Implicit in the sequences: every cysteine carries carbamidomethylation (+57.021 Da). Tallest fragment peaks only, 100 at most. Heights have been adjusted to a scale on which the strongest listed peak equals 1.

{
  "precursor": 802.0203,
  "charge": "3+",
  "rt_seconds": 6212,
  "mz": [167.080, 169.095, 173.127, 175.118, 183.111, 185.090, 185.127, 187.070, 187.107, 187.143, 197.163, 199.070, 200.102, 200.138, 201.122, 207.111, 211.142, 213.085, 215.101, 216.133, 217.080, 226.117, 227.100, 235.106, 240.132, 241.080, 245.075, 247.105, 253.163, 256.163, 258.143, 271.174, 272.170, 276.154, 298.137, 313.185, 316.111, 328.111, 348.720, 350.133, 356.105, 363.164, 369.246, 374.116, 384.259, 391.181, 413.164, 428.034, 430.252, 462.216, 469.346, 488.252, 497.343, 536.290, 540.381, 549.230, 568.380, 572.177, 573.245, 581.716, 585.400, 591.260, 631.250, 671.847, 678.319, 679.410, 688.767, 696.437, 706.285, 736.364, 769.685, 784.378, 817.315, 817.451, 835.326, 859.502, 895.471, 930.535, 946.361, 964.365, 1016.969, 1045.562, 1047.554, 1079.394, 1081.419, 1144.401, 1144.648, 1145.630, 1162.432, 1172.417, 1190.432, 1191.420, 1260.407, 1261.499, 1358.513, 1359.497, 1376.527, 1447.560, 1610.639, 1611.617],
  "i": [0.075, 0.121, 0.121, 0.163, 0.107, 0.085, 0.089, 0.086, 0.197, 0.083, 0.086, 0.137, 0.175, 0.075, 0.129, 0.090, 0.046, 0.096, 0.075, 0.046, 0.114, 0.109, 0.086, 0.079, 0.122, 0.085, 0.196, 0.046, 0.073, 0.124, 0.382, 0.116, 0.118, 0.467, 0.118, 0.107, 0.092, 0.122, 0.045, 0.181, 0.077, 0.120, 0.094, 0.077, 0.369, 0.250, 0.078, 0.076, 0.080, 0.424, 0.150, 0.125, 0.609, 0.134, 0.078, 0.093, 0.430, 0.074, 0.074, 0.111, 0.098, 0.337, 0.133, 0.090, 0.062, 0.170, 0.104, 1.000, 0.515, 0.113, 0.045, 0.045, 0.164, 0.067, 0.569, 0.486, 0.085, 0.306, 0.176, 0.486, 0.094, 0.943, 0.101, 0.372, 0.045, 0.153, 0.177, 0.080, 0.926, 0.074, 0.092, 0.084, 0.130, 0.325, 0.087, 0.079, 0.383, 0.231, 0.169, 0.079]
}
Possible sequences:
1. KAALLAQYADVT(ph)DEEDEADEK - 0.99
Theoretical neutral mass: 2403.0367 Da; Explained intensity: 77%; Backbone bonds with an ion: 18 of 20; Measured neutral mass: 2403.039 Da
Explained peaks: 276.154 y2, 391.181 y3, 462.216 y4, 591.260 y5, 706.285 y6, 835.326 y7, 964.365 y8, 1079.394 y9, 1260.407 y10, 200.138 b2, 271.174 b3, 384.259 b4, 497.343 b5, 568.380 b6, 696.437 b7, 348.720 b7++, 859.502 b8, 430.252 b8++, 930.535 b9, 1045.562 b10, 258.143 y2-H2O, 573.245 y5-H2O, 817.315 y7-H2O, 946.361 y8-H2O, 1162.432 y10-H3PO4, 581.716 y10-H3PO4++, 1261.499 y11-H3PO4, 631.250 y11-H3PO4++, 1376.527 y12-H3PO4, 688.767 y12-H3PO4++, 1447.560 y13-H3PO4, 1610.639 y14-H3PO4, 183.111 b2-NH3, 253.163 b3-H2O, 679.410 b7-NH3, 671.847 b13-H3PO4++, 736.364 b14-H3PO4++, 469.346 a5, 540.381 a6, 185.127 AL internal, 187.070 AD internal, 187.107 DV-CO internal, 200.102 AQ internal, 207.111 YA-CO internal, 215.101 DV internal, 217.080 DE-CO internal, 235.106 YA internal, 245.075 DE internal, 256.163 AAL internal, 313.185 LAQ internal, 316.111 DEA internal, 350.133 YAD internal, 356.105 DEE-H2O internal, 363.164 AQY internal, 369.246 AALL internal, 374.116 DEE internal

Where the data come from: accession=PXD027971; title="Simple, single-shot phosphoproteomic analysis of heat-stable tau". Organisms in this study: Macaca mulatta and Rattus norvegicus. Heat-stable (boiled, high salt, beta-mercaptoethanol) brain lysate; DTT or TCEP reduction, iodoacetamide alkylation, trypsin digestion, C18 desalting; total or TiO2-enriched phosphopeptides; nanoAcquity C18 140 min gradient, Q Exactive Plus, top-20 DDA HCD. The proteins had been digested by trypsin.